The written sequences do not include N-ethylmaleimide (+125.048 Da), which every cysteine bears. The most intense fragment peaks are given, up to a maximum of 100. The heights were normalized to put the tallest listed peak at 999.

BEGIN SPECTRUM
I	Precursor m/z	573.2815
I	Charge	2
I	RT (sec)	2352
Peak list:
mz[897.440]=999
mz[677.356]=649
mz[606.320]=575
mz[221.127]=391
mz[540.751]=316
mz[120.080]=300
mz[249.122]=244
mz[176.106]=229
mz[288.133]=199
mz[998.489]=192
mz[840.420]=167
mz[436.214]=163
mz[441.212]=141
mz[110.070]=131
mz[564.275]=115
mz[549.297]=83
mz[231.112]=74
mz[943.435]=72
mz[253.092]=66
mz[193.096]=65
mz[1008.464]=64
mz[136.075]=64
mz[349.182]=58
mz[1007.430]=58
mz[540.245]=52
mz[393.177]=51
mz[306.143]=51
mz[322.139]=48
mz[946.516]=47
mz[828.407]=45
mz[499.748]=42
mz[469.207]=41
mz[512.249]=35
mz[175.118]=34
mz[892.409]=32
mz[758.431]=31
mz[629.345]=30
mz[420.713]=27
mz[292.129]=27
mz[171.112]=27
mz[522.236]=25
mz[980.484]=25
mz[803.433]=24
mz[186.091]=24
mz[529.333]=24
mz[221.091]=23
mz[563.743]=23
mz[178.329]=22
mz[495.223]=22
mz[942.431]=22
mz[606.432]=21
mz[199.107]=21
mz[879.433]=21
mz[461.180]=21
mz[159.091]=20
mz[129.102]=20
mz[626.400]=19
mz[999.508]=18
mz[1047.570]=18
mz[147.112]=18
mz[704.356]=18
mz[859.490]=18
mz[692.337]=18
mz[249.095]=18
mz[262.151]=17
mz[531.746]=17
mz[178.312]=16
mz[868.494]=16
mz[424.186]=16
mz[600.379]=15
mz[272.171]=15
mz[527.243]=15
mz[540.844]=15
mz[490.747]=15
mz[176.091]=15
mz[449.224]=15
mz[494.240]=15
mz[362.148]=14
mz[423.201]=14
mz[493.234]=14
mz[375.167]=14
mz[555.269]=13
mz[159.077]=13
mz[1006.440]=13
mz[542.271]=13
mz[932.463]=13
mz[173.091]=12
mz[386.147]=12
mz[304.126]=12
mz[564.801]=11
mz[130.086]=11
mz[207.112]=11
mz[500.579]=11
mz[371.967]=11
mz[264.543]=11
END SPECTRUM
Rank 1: FTGYAGLSSSR
Confidence: high, 99%
Mods: none; Calculated mass: 1144.5513 Da; Precursor mass error: -2.5 ppm; Matched intensity: 73%; Cleavages seen: 10 of 10; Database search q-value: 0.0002; Protein: Endoplasmic oxidoreductin 1 (FGENESH: predicted gene_2.61, A0A0K3CCY4); Taxon: Rhodotorula toruloides; Neutral mass: 1144.548 Da; Order not shown by the fragments: none
Fragment matches:
m/z 120.080: imm F
m/z 136.075: imm Y
m/z 159.077: int(TG)
m/z 171.112: int(GL)
m/z 175.118: y1
m/z 193.096: int(GY-28)
m/z 221.091: int(GY)
m/z 221.127: a2
m/z 231.112: b2-18
m/z 249.122: b2
m/z 262.151: y2
m/z 288.133: b3-18
m/z 292.129: int(GYA)
m/z 304.126: int(TGY-18)
m/z 306.143: b3
m/z 322.139: int(TGY)
m/z 349.182: y3
m/z 393.177: int(TGYA)
m/z 420.713: y8^2
m/z 436.214: y4
m/z 441.212: a4
m/z 449.224: y9^2
m/z 469.207: b4
m/z 490.747: y10-18^2
m/z 499.748: y10^2
m/z 512.249: a5
m/z 522.236: b5-18
m/z 540.245: b5
m/z 549.297: y5
m/z 564.275: parent-18^2
m/z 606.320: y6
m/z 677.356: y7
m/z 692.337: b7-18
m/z 840.420: y8
m/z 879.433: y9-18
m/z 897.440: y9
m/z 980.484: y10-18
m/z 998.489: y10

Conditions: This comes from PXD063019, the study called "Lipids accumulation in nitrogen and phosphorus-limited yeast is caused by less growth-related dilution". Species listed for the study: Yarrowia lipolytica and Rhodotorula toruloides. Sample details: strain: IFO0880; material: cells; method: label-free data-dependent acquisition, Orbitrap Fusion Lumos. The proteins underwent trypsin digestion. Fragmentation mode: HCD.